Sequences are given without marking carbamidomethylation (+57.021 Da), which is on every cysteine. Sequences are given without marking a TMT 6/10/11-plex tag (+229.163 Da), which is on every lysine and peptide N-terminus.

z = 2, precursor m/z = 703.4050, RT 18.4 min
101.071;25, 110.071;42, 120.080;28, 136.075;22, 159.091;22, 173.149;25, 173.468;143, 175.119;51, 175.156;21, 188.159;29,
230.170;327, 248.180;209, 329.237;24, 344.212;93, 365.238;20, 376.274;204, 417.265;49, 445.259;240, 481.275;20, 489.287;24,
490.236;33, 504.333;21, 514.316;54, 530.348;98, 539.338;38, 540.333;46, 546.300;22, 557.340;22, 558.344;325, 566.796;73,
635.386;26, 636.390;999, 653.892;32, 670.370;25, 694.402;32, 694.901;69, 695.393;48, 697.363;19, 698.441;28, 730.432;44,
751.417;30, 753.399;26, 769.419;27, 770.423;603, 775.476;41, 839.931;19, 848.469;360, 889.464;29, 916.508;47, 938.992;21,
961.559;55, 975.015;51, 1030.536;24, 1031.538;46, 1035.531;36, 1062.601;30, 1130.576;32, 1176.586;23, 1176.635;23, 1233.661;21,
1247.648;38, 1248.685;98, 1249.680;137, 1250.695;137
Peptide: NTLPDPYK
Confidence: 99%
Mods: only the fixed ones
Error: -4.6 ppm
Intensity explained: 64%
Cleavages seen: 7 of 7
Source protein: Putative cap-binding protein (CTHT_0061970, G0SE05)
Position in protein: 515-522
Taxon: Chaetomium thermophilum
Precursor neutral mass: 1404.795 Da
Order not shown by the fragments: none
Peaks accounted for: 136.075: imm Y, 230.170: whole tag, 344.212: b1, 376.274: y1, 417.265: a2, 445.259: b2, 481.275: y6^2, 530.348: a3, 539.338: y2, 540.333: b3-H2O, 558.344: b3, 636.390: y3, 694.402: p-H2O^2, 751.417: y4, 753.399: b5-NH3, 770.423: b5, 848.469: y5, 961.559: y6, 1030.536: b7, 1062.601: y7

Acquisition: Species of origin: Thermochaetoides thermophila. The sample: strain: CGMCC 3.17990; material: mycelium; medium: CCM medium; time: 3 days growth; temperature: 30, 50 and 55 °C mixed in one TMT set; fraction: 3. Peptides were generated by digestion with trypsin. Note that the data were acquired on Q Exactive Plus with HCD fragmentation.